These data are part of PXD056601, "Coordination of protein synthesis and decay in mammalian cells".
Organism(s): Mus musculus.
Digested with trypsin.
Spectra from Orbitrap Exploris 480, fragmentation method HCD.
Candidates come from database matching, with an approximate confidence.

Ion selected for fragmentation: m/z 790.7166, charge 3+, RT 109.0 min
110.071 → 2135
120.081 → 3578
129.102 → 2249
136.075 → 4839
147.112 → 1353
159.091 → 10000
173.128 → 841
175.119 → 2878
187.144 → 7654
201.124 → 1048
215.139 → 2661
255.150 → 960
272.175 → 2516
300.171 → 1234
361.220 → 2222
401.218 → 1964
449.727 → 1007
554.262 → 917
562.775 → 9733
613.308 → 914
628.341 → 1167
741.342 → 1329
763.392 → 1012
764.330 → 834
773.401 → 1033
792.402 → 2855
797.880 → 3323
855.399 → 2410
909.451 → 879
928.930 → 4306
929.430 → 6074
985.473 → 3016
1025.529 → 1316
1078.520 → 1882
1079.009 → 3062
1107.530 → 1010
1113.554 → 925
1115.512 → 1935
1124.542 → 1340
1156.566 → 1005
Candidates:
- TLWLFDINQDPEERHDVSR | high
Modified residues: none; Monoisotopic mass: 2369.1400 Da; Precursor error: -5.1 ppm; Protein's organism: Mus musculus; Precursor neutral mass: 2369.128 Da
Explained peaks: 159.091 imm(W), 562.775 y9^2, 187.144 a2, 929.430 y15^2 13C, 928.930 y15^2, 120.081 imm(F), 797.880 y13^2, 985.473 y16^2, 175.119 y1, 215.139 b2, 272.175 int. LW-CO, 855.399 y14^2, 361.220 y3, 110.071 imm(H), 401.218 b3, 1078.520 y17^2, 1124.542 y9, 741.342 y12^2, 300.171 int. LW, 1107.530 y9-NH3, 449.727 y7^2, 554.262 y9-NH3^2, 613.308 y5, 764.330 int. PEERHD